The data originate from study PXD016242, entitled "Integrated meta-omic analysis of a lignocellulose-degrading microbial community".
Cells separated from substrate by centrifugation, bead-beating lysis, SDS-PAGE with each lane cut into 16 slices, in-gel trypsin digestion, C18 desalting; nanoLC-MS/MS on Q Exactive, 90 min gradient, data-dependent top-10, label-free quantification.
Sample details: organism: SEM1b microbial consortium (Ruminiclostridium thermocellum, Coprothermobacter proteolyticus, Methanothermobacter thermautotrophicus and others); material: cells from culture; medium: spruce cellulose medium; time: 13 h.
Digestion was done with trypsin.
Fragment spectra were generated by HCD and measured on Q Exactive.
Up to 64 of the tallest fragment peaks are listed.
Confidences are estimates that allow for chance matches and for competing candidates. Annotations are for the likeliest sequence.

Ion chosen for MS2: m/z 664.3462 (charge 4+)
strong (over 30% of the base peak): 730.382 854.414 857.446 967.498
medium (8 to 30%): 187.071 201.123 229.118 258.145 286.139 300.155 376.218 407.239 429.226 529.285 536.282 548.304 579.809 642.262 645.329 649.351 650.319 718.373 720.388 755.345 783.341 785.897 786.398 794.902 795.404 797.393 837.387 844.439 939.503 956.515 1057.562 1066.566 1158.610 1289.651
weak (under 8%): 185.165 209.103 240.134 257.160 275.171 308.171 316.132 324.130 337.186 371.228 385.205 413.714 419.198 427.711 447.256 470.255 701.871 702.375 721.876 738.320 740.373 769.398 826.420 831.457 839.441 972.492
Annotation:
y2	275.171
y3	376.218
y4	447.256
y5	548.304
y6	649.351
y7	720.388
y8	857.446
y8^2	429.226
y9	956.515
y10	1057.562
y10^2	529.285
y11	1158.610
y11^2	579.809
y12	1289.651
y12^2	645.329
y13^2	701.871
y14^2	730.382
y15^2	794.902
y16^2	844.439
b3	407.239
b4	536.282
b5	650.319
b6	797.393
b7	854.414
b7^2	427.711
b8	967.498
b9	1066.566
y2-H2O	257.160
y2-NH3	258.145
y7-H2O	702.375
y8-H2O	839.441
y15-H2O^2	785.897
b7-NH3	837.387
b7-NH3^2	419.198
b13-NH3^2	740.373
a2	185.165
a6	769.398
a7	826.420
a8	939.503
EG internal	187.071
TV internal	201.123
HA internal	209.103
VE internal	229.118
VEG internal	286.139
EGL internal	300.155
IH[+57.0215] internal	308.171
H[+57.0215]E internal	324.130
y15-H2O^2 13C	786.398
y15^2 13C	795.404
ID: VIH[+57.0215]ENFGIVEGLMTTVHATTATQK
Confidence: 70%
Also possible: n/a